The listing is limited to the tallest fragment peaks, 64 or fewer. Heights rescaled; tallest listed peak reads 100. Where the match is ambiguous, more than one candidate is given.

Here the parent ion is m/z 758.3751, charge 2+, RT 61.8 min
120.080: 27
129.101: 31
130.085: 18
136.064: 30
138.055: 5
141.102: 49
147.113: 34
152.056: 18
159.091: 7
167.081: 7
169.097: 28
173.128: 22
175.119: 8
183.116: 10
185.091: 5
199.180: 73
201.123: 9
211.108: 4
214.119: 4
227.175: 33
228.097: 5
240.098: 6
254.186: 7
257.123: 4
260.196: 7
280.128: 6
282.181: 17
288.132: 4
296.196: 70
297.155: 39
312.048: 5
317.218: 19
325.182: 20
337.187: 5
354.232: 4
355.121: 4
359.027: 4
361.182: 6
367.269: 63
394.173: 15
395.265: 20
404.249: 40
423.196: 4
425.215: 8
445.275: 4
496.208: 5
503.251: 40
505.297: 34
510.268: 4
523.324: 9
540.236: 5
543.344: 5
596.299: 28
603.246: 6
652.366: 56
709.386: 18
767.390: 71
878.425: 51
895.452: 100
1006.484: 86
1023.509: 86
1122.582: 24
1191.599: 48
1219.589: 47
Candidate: LLS[+79.9663]VQQDFTSGLK (confidence 99%)
PTMs: phosphorylation on S3
Chemical formula: C64H107N16O24P
Precursor error: -1.7 ppm
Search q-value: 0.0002
Source protein: Dysbindin (DTNBP1, Q96EV8)
Location: 9-21
Measured neutral mass: 1514.736 Da
Order not fixed by the main ion series: none
Ions assigned: {"895.45": "y8+", "1006.48": "y9-NH3+", "1023.51": "y9+", "199.18": "a2+", "767.39": "y7+", "296.20": "b3-H3PO4+", "652.37": "y6+", "878.43": "y8-NH3+", "1191.60": "y11-H3PO4+", "404.25": "y4+", "503.25": "y9-H2O++", "505.30": "y5+", "147.11": "y1+", "227.18": "b2+", "129.10": "y1-H2O+", "596.30": "y11-H3PO4++", "120.08": "Imm-F", "1122.58": "y10+", "395.27": "b4-H3PO4+", "317.22": "y3+", "709.39": "p-H3PO4++", "130.09": "y1-NH3+", "394.17": "b3+", "523.32": "b5-H3PO4+", "260.20": "y2+", "257.12": "internal-QQ"}

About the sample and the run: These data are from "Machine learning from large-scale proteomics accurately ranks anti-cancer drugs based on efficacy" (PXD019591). Source species: Homo sapiens. Sample details: material: cancer cell line. Protein cleavage by trypsin. Instrument: Q Exactive Plus.